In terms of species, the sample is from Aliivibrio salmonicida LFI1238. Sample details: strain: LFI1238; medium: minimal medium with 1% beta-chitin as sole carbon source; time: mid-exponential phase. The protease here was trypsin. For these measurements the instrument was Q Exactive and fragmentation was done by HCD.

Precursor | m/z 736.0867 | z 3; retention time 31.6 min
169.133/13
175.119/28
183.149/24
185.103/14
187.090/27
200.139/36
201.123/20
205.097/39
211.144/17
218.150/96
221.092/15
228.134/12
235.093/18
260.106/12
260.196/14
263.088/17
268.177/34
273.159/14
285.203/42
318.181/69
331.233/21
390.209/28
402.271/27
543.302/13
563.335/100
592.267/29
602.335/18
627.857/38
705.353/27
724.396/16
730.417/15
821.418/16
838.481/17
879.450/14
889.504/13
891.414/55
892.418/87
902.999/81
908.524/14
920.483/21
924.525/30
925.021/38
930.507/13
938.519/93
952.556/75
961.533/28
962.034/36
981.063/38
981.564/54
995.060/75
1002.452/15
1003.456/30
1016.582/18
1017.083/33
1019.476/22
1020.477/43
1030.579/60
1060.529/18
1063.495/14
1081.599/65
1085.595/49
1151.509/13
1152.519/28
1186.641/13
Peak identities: 183.149 is int(PL-CO); 200.139 is y2-H2O; 201.123 is y2-NH3; 211.144 is int(PL); 218.150 is y2; 268.177 is b2-NH3; 285.203 is b2; 331.233 is y3; 402.271 is y4; 563.335 is y10++; 627.857 is y11++; 724.396 is int(PREVLE); 730.417 is precursor-NH3+++; 838.481 is b14++; 902.999 is b15++; 938.519 is b16++; 952.556 is b8; 961.533 is y17++; 962.034 is y17++ iso1; 995.060 is b17++; 1030.579 is b18++; 1081.599 is b9
Likeliest peptide: KRPLLQTDEPREVLEALAK (90%)
Mods: none | Error: -4.5 ppm | Bonds covered: 8 of 18 | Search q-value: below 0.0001 | Protein: Shikimate kinase (aroK, B6EM43) | Taxon: Aliivibrio salmonicida | Residues the ladder does not order: K1-R2, P3-D8, P10-L14